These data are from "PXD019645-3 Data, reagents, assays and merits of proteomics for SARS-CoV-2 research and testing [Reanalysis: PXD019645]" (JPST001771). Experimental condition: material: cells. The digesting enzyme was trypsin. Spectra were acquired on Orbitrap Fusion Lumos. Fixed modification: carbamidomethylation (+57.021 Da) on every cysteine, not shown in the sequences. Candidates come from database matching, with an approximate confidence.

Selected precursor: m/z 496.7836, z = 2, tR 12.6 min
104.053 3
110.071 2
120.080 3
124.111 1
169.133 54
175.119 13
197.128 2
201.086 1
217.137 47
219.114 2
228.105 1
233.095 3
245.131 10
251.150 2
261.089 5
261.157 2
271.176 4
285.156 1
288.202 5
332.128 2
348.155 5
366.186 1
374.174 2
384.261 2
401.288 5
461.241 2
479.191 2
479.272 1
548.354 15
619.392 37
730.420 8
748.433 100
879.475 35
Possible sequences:
- LMEAFILR (very strong, 99%)
Elemental formula: C46H77N11O11S | Monoisotopic mass: 991.5525 Da | Matched intensity: 83% | Bonds covered: 7 of 7 | Observed mass: 991.553 Da
Marked peaks:
104.05,Imm-M
120.08,Imm-F
175.12,y1+
201.09,EA internal
217.14,a2+
219.11,AF internal
233.10,ME-CO internal
245.13,b2+
261.09,ME internal
261.16,FI internal
271.18,y2-NH3+
288.20,y2+
332.13,MEA internal
348.16,EAF internal
374.17,b3+
384.26,y3-NH3+
401.29,y3+
461.24,EAFI internal
479.19,MEAF internal
548.35,y4+
619.39,y5+
730.42,y6-H2O+
748.43,y6+
879.48,y7+